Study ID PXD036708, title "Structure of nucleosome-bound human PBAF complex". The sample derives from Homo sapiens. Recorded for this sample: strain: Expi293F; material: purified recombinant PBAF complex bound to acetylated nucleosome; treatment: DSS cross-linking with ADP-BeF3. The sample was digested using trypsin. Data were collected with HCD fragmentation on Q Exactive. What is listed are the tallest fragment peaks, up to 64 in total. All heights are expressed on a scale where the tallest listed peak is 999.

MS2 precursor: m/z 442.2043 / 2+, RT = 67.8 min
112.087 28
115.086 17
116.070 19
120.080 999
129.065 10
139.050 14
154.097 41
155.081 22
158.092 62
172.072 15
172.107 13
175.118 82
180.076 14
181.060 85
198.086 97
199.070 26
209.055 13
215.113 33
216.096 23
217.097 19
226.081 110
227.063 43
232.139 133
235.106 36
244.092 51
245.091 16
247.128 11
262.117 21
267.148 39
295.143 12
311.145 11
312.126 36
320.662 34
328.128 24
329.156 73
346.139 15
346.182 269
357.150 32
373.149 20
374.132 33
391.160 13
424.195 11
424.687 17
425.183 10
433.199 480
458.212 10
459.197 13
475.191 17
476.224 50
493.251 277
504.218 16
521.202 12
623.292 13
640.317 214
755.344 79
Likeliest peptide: QDFFNGR
Probability: 0.99
Molecular formula: C39H54N12O12
Calculated monoisotopic mass: 882.3984 Da
Precursor mass error: -4.9 ppm
Matched intensity: 83%
Bonds covered: 6 of 6
Source protein: Heat shock 70 kDa protein 1A (HSPA1A, P0DMV8)
Taxon: Homo sapiens
Neutral mass: 882.394 Da
Cleavage: one end was not made by the enzyme
What each peak is:
112.087 28 Imm-R-NH3
115.086 17 unassigned
116.070 19 unassigned
120.080 999 Imm-F
129.065 10 unassigned
139.050 14 unassigned
154.097 41 unassigned
155.081 22 unassigned
158.092 62 y1-NH3+
172.072 15 int. NG
172.107 13 unassigned
175.118 82 y1+
180.076 14 unassigned
181.060 85 unassigned
198.086 97 unassigned
199.070 26 unassigned
209.055 13 unassigned
215.113 33 y2-NH3+
216.096 23 a2+
217.097 19 unassigned
226.081 110 b2-H2O+
227.063 43 b2-NH3+
232.139 133 y2+
235.106 36 unassigned
244.092 51 b2+
245.091 16 unassigned
247.128 11 y4++
262.117 21 int. FN
267.148 39 int. FF-CO
295.143 12 int. FF
311.145 11 unassigned
312.126 36 unassigned
320.662 34 y5++
328.128 24 unassigned
329.156 73 y3-NH3+
346.139 15 unassigned
346.182 269 y3+
357.150 32 unassigned
373.149 20 b3-H2O+
374.132 33 b3-NH3+
391.160 13 b3+
424.195 11 unassigned
424.687 17 unassigned
425.183 10 unassigned
433.199 480 p-H2O++
458.212 10 unassigned
459.197 13 unassigned
475.191 17 unassigned
476.224 50 y4-NH3+
493.251 277 y4+
504.218 16 unassigned
521.202 12 b4-NH3+
623.292 13 y5-NH3+
640.317 214 y5+
755.344 79 y6+